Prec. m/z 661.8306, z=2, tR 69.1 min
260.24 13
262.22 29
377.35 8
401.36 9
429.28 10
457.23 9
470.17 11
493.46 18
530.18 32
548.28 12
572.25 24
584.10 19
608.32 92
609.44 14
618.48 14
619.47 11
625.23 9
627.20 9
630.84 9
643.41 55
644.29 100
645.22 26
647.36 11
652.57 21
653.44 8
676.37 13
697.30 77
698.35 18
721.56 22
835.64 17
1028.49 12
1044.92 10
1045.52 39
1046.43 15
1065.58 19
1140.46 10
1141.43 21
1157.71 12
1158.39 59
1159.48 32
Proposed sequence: EQDDNIDNLIK[+6.0201]
Assignment confidence: near certain, 99%
Formula: C48[13C]6H89N15O23
Monoisotopic mass: 1321.6457 Da
Error: +0.7 ppm
Cleavages seen: 5 of 10
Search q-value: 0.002
Protein: Ubiquitin carboxyl-terminal hydrolase 13 (UBP13, P38187)
Residues whose order the peaks leave open: E1-Q2, N8-K11
Matched peaks:
608.32: y5
697.30: b6-H2O
721.56: y6
1065.58: y9
493.46: y4
835.64: y7
609.44: y5 M+1
470.17: b4-H2O

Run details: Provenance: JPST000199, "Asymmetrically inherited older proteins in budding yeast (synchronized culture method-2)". The sample under study is from Saccharomyces cerevisiae. The study seeks yeast proteins whose older copies are preferentially retained by mother cells at division, which may contribute to replicative aging. Virgin G1 cells were grown through one synchronized cycle while newly synthesized proteins were labelled with stable-isotope amino acids; mother and daughter cells were then separated and their proteomes analysed in three datasets, each fractionated. The sample: run type: fraction series; material: daughter cells; time: one synchronized cell cycle from virgin G1 cells; fraction: 1. The proteins underwent trypsin digestion. For these measurements the instrument was LTQ Orbitrap. Fragments were measured at unit resolution, so match them within 0.5 m/z.